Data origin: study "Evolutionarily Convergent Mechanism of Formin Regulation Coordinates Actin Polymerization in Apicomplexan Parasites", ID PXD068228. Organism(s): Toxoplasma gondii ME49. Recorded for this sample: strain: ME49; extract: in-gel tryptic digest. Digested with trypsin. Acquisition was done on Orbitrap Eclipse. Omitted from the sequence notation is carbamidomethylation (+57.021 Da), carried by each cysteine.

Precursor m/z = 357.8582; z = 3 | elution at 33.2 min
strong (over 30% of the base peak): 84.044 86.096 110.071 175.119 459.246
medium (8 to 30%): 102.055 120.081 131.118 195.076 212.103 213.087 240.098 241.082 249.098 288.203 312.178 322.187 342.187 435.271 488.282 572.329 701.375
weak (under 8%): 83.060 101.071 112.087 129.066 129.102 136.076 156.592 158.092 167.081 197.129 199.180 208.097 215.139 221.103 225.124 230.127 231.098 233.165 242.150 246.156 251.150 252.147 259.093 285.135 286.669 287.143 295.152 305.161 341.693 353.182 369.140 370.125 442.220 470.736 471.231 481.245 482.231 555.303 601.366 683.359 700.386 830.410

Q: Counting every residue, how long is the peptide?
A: Residue count: 8.

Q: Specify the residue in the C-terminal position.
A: R, arginine.

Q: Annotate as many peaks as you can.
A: y1 (175.119); y2 (312.178); y2 2+ (156.592); y3 (459.246); y3 2+ (230.127); y4 (572.329); y4 2+ (286.669); y5 (701.375); y6 (830.410); b2 (242.150); y1-NH3 (158.092); y2-NH3 (295.152); y3-NH3 (442.220); y4-NH3 (555.303); y5-H2O (683.359); y5-H2O 2+ (342.187); y7-H2O 2+ (470.736); y7-NH3 2+ (471.231); b2-NH3 (225.124); b3-H2O (353.182); internal-EE-CO (231.098); internal-EE-H2O (241.082); internal-EE (259.093); internal-FH (285.135); E-H2O immonium (84.044); L/I immonium (86.096); Q immonium (101.071); E immonium (102.055); H immonium (110.071); R-NH3 immonium (112.087); F immonium (120.081)

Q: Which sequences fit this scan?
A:
1) LQEELFHR: very strong, 98%

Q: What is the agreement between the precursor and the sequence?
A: The error is +1.7 ppm relative to the theoretical m/z of 357.8576.

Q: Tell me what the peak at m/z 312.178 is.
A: The peak at m/z 312.178 is y2: the last 2 residues (HR), charge 1+.

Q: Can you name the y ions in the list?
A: y1, y2, y3, y4, y5 and y6.

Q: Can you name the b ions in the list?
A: b2.